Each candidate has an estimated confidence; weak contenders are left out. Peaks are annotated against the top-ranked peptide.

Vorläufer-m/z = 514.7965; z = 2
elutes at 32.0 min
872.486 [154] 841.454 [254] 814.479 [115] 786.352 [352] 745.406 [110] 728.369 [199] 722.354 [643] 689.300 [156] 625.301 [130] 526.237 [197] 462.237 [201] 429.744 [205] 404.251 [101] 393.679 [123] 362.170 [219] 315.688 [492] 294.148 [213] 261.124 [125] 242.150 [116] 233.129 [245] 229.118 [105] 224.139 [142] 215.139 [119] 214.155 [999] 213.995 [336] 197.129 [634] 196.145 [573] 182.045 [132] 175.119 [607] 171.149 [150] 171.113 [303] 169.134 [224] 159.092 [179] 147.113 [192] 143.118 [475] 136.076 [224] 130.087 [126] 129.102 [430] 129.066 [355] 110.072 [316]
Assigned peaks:
175.119	y1
315.688	y5++
429.744	y7++
171.113	b2
728.369	y6-NH3
841.454	y7-NH3
143.118	a2
Candidate: AVLDELGRR (prob. 0.98)
Explained intensity: 23%; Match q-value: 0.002; Protein's organism: Homo sapiens; Measured neutral mass: 1027.578 Da

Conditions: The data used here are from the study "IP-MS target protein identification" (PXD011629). Conditions of this sample: material: SDS-PAGE gel band of immunoprecipitate; treatment: immunoprecipitation with monoclonal antibody; extract: antibody pull-down, in-gel digest. Proteins were digested with trypsin. The data were collected using HCD fragmentation.